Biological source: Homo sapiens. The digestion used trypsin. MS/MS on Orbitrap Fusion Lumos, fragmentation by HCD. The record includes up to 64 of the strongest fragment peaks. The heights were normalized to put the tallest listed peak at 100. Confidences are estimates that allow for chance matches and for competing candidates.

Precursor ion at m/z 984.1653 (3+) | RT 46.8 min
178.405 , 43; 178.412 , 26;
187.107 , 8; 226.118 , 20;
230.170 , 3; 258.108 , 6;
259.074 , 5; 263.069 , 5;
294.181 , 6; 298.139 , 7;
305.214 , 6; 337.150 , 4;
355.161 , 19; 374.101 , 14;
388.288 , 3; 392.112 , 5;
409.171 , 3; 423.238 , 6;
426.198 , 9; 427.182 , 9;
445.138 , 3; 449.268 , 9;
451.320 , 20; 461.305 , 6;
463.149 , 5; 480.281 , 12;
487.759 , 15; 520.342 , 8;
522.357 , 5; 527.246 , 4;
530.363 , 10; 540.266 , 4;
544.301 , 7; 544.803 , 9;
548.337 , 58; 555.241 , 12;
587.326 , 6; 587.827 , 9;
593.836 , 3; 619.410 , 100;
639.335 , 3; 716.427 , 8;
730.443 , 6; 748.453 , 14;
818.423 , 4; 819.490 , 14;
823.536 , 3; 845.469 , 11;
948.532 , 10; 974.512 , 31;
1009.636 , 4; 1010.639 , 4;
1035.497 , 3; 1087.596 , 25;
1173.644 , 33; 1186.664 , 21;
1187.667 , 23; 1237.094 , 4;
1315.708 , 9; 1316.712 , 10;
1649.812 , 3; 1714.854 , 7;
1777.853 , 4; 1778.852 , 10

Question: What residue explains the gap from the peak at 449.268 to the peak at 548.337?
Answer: Measured gap 99.069 versus residue mass 99.068: a match to valine (V).

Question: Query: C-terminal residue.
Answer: Residue: lysine (K).

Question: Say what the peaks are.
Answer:
ion	m/z
y1+	451.320
y2+	522.357
y3+	619.410
y4+	748.453
y5+	819.490
y6+	948.532
y8+	1173.644
y8++	587.326
b2+	449.268
b3+	548.337
b5+	716.427
b6+	845.469
b7+	974.512
b8+	1087.596
b9+	1186.664
b10+	1315.708
b14+	1777.853
y4-H2O+	730.443
a3+	520.342
SV internal	187.107
PQ internal	226.118
QE internal	258.108
M[+15.9949]D internal	263.069
PAE internal	298.139
EPQ-H2O internal	337.150
EPQ internal	355.161
EM[+15.9949]D-H2O internal	374.101
EM[+15.9949]D internal	392.112
AEPQ internal	426.198
PAEE internal	427.182
EM[+15.9949]DA internal	463.149
PAEEL internal	540.266
PQEAE internal	555.241
PAEELV internal	639.335
intact tag	305.214
b9+ iso1	1187.667
b10+ iso1	1316.712

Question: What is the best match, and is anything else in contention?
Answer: [+304.2071]-GSVPAEELVEM[+15.9949]DAEPQEAEPAK[+304.2071] (0.99)

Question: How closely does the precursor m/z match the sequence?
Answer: Computed m/z 984.1664, giving -1.1 ppm error.

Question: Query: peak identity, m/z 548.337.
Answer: m/z 548.337 is assigned as b3+, that is, the first 3 residues (GSV), charge 1+.